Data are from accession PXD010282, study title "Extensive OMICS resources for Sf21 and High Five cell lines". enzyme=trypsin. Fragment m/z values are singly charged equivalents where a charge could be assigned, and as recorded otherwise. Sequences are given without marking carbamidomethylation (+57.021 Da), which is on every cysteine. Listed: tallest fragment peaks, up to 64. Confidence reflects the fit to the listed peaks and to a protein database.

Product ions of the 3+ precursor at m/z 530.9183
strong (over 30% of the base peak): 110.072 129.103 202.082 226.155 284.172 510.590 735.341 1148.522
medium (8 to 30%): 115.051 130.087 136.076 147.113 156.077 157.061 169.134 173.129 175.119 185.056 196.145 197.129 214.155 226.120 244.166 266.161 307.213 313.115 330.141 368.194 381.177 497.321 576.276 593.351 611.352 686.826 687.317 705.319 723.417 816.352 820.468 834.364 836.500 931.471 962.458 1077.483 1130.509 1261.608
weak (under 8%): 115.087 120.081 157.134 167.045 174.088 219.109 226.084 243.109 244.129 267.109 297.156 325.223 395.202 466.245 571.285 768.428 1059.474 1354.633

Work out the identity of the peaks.
147.113 y1; 284.172 y2; 576.276 y4; 705.319 y5; 834.364 y6; 962.458 y7; 1077.483 y8; 1148.522 y9; 1261.608 y10; 202.082 b2; 330.141 b3; 129.103 y1-H2O; 130.087 y1-NH3; 266.161 y2-H2O; 395.202 y3-H2O; 816.352 y6-H2O; 1059.474 y8-H2O; 1130.509 y9-H2O; 686.826 y11-NH3++; 185.056 b2-NH3; 313.115 b3-NH3; 174.088 a2; 110.072 Imm-H; 136.076 Imm-Y

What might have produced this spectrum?
SNQLADKEEYEHK (0.99)

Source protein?
Heat shock 70 kDa protein cognate 4 (SFRICE003522.2, A0A2H1WFA2, Spodoptera frugiperda), residues 584 to 596; number of other genes with the same peptide: 3.

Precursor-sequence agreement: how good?
With a calculated m/z of 530.9180, the error comes to +0.6 ppm.

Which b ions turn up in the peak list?
b2 and b3.

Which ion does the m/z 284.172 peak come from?
m/z 284.172 is labelled y2, which refers to the last 2 residues (HK), charge 1+.